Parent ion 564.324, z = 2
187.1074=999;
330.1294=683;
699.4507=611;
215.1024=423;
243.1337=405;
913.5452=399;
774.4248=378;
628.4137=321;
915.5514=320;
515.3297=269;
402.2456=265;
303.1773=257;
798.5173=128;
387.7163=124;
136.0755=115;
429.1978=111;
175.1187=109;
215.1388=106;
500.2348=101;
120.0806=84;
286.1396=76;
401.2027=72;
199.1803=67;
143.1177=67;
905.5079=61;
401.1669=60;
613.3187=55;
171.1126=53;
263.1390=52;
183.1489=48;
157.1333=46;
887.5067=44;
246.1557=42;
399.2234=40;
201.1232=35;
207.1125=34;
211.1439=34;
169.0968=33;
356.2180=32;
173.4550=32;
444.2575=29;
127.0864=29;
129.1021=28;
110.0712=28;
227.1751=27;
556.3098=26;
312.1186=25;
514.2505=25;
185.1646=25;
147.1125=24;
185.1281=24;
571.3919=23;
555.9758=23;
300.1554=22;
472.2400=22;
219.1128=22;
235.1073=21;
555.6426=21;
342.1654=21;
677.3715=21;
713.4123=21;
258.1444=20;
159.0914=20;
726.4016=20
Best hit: unknown
Measured neutral mass: 1126.633 Da

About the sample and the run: The protease used was trypsin. Spectra were recorded on Orbitrap Fusion using HCD fragmentation.